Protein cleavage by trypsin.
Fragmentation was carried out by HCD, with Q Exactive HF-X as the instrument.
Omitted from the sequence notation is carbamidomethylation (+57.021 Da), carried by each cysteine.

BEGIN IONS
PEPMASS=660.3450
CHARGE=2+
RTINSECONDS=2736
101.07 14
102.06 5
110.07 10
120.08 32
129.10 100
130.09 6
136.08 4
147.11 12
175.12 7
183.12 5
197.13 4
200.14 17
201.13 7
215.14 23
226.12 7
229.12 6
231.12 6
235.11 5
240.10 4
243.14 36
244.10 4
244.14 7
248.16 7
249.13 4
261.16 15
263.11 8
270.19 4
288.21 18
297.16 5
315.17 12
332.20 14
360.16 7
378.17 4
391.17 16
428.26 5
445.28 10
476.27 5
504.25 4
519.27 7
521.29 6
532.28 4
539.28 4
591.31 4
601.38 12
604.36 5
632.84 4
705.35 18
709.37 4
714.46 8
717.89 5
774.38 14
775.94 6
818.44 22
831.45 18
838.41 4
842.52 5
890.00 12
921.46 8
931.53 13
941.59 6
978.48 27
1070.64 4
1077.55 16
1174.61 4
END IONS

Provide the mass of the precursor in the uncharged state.
M = (m/z − 1.00728) × 2 = 1318.675 Da.

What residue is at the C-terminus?
Arginine [R].

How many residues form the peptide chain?
The peptide has 11 residues.

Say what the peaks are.
y1 175.12 | y2 288.21 | y4 532.28 | y6 774.38 | y7 921.46 | y8 978.48 | y9 1077.55 | y9^2 539.28 | b2 243.14 | a2 215.14 | Imm-Q 101.07 | Imm-E 102.06 | Imm-F 120.08

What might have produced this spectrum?
LEVGFNQEDIR
Estimated confidence: 99%
Alternatives: nothing close
Apparently also in the isolation window: AKDILTEHEVQLGVIANK/3 at m/z 660.05, with y1 147.11 | b2 200.14 | y2 261.16 | b3 315.17 | y3 332.20 | b4 428.26 | y4 445.28 | y6 601.38 | y7 714.46 | y8 842.52 | y9 941.59 | y10 1070.64